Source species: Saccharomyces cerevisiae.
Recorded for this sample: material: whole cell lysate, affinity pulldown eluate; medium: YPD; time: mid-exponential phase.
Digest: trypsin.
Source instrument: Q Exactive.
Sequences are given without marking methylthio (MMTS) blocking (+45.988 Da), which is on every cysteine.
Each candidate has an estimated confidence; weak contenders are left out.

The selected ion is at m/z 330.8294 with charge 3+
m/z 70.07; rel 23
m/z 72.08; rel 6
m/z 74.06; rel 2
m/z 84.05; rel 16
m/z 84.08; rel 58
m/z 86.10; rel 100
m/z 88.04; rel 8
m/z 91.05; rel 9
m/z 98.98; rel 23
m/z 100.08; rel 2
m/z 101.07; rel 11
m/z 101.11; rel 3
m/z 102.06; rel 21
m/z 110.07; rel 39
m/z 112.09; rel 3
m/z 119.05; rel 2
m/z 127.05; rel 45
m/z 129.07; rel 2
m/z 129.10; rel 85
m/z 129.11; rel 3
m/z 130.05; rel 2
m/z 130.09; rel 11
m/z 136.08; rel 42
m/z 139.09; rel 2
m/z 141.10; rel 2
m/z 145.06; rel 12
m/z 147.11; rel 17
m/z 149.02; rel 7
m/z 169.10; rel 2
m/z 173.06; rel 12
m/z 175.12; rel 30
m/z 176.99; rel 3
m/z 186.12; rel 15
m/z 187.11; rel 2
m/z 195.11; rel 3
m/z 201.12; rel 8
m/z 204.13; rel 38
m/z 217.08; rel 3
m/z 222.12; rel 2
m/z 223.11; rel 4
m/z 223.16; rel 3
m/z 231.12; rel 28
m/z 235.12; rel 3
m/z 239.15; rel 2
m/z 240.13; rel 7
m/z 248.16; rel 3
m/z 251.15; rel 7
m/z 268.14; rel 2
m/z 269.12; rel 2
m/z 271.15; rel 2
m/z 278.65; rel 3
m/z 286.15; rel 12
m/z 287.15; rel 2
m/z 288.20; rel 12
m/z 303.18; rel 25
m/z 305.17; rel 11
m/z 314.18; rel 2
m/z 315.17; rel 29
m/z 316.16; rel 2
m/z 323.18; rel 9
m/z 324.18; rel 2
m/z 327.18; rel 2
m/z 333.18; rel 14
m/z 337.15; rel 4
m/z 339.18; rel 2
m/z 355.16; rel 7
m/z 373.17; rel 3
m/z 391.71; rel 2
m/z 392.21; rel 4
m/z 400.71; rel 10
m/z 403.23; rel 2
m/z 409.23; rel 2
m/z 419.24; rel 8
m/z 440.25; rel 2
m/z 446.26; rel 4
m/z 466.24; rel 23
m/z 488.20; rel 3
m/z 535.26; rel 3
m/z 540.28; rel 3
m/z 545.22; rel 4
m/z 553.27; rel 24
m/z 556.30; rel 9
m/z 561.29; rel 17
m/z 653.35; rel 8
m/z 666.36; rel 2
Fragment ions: 147.11: y1; 74.06: y1++; 204.13: y2; 333.18: y3; 446.26: y4; 561.29: y5; 173.06: b2; 545.22: b5; 129.10: y1-H2O; 130.09: y1-NH3; 187.11: y2-NH3; 315.17: y3-H2O; 400.71: y7-H2O++; 145.06: a2; 355.16: internal-DEK-H2O; 373.17: internal-DEK; 488.20: internal-DEKD; 84.05: imm(E-H2O); 84.08: imm(K-NH3); 86.10: imm(L/I); 88.04: imm(D); 101.11: imm(K); 102.06: imm(E)
Sequence: GDEKDLEGK
Estimated probability: 99%
Modified residues: none
Theoretical neutral mass: 989.4666 Da
Mass error: -0.2 ppm
Share of listed intensity explained: 47%
Backbone bonds with an ion: 6 of 8
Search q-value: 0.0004
Species: Saccharomyces cerevisiae
Order not fixed by the main ion series: G1-D2, E3-K4
Apparently also in the isolation window: GKHLSYQR/3 at m/z 330.18, with 175.12: y1; 186.12: b2; 303.18: y2; 323.18: b3; 466.24: y3; 553.27: y4; 666.36: y5